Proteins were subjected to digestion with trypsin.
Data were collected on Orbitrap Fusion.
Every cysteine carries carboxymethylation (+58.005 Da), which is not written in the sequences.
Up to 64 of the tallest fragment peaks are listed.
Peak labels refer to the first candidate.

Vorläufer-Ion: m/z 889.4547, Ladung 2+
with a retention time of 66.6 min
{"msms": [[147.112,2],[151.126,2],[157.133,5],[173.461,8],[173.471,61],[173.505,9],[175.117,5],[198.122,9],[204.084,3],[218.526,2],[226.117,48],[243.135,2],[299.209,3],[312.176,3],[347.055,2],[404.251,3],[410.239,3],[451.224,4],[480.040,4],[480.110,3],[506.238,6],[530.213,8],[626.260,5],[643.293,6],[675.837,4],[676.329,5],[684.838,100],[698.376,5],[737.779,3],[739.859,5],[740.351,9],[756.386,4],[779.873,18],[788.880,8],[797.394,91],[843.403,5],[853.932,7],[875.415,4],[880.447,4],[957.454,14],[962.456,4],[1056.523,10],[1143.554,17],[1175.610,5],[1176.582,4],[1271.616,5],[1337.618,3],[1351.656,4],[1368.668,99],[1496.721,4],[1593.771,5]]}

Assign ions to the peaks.
175.117 y1, 312.176 y2, 530.213 y4, 643.293 y5, 756.386 y6, 843.403 y7, 957.454 y8, 1056.523 y9, 1143.554 y10, 1271.616 y11, 1368.668 y12, 684.838 y12++, 1496.721 y13, 1593.771 y14, 797.394 y14++, 853.932 y15++, 410.239 b4, 626.260 y5-NH3, 1351.656 y12-NH3, 675.837 y12-H2O++, 676.329 y12-NH3++, 739.859 y13-H2O++, 740.351 y13-NH3++, 788.880 y14-NH3++, 157.133 a2, 880.447 p-H2O++, 198.122 int. PQ-CO, 226.117 int. PQ

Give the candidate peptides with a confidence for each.
ALPQPQSVNSLLGCHR
Probability correct: 99%

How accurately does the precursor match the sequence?
The calculated value is m/z 889.4543, and the resulting error is +0.4 ppm.

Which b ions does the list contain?
b4.